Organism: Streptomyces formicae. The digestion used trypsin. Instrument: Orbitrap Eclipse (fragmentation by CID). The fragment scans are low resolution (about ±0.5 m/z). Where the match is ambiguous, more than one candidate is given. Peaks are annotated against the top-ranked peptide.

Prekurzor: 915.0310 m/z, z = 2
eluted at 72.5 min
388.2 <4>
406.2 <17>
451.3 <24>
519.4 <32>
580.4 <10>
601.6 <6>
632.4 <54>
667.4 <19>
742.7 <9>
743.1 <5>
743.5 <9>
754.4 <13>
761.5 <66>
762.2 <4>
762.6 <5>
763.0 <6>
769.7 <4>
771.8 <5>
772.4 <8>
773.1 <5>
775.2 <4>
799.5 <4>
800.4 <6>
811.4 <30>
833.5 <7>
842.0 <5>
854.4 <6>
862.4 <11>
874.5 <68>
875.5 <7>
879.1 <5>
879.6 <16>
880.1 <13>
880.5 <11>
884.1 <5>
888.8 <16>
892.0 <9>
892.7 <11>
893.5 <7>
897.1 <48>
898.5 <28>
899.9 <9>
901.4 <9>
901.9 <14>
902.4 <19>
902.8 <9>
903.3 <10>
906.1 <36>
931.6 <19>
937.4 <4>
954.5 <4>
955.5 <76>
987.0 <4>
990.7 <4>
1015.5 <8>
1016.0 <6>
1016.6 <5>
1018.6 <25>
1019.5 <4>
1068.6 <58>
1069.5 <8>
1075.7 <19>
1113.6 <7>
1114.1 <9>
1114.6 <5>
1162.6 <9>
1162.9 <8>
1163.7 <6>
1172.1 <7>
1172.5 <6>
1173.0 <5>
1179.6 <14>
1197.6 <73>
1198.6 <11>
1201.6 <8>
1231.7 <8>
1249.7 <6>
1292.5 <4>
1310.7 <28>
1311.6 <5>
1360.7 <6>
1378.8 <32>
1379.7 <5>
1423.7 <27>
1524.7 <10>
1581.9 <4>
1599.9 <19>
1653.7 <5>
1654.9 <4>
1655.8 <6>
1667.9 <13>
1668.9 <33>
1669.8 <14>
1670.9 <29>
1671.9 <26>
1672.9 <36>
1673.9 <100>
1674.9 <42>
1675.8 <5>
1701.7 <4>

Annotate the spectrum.
406.2	b1+
451.3	y1+
519.4	b2+
580.4	y2+
632.4	b3+
667.4	y3+
743.5	b4-H2O+
754.4	y4+
761.5	b4+
811.4	y5+
874.5	b5+
875.5	b5+ iso1
898.5	y6+
906.1	precursor-H2O++
931.6	b6+
937.4	y7-H2O+
955.5	y7+
990.7	a7+
1018.6	b7+
1019.5	b7+ iso1
1068.6	y8+
1069.5	y8+ iso1
1075.7	b8+
1162.6	b9+
1179.6	y9-H2O+
1197.6	y9+
1198.6	y9+ iso1
1231.7	b10-H2O+
1249.7	b10+
1310.7	y10+
1311.6	y10+ iso1
1360.7	b11-H2O+
1378.8	b11+
1379.7	b11+ iso1
1423.7	y11+

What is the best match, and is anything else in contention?
(+304.21)-TLIELGSGSSEK(+304.21)
ID confidence: 99%

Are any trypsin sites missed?
No missed sites.

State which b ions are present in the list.
b1, b2, b3, b4, b5, b6, b7, b8, b9, b10 and b11.

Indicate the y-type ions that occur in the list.
y1, y2, y3, y4, y5, y6, y7, y8, y9, y10 and y11.

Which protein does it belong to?
Histidine N-alpha-methyltransferase (egtD, A0A291QLZ0), residues 82 to 93.